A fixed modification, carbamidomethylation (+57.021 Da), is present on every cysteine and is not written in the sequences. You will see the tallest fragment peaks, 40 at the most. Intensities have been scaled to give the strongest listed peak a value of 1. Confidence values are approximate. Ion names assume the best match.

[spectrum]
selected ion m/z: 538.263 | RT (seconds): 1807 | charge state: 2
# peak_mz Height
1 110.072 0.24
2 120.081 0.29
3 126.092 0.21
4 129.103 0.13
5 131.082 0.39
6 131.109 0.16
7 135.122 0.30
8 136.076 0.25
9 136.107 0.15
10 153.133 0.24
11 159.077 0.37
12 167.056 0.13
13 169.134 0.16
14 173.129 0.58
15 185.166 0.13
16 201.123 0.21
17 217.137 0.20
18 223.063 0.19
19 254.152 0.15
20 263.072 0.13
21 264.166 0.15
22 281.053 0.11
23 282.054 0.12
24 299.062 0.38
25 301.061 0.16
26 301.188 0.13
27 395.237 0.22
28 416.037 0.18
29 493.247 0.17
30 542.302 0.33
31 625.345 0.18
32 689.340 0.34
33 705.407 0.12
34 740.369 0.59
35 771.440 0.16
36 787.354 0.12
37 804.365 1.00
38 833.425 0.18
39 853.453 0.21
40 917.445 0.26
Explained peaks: {"153.133": "y1 +K(+6)", "395.237": "y3 +NQ", "542.302": "y4 +F", "689.340": "y5 +M(ox)", "804.365": "y6 +D", "917.445": "y7 +L", "159.077": "b2 +AS", "135.122": "y1-H2O", "136.107": "y1-NH3", "264.166": "y2-NH3", "625.345": "y5-CH4SO", "740.369": "y6-CH4SO", "853.453": "y7-CH4SO", "254.152": "b3-H2O", "131.082": "a2", "120.081": "Imm-F"}
Putative IDs: {"ASLDM(ox)FNQK(+6)": "99%"}
Mods: oxidation on M5 and a heavy SILAC label on K9 | Formula: C39[13C]6H72N12O16S | Intensity explained: 53% | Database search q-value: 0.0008 | Taxon: Mus musculus | Precursor neutral mass: 1074.511 Da

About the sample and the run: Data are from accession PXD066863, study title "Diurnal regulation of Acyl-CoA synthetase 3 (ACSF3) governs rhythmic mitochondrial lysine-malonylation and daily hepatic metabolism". Derived from Mus musculus. Conditions of this sample: material: liver; genotype: Acsf3 knockdown (sh-Acsf3); time: 21 hour; extract: anti-malonyl-lysine antibody enrichment; spike-in: heavy SILAC liver reference mix. Peptides were generated by digestion with trypsin. Recorded with HCD fragmentation (instrument: Orbitrap Exploris 480).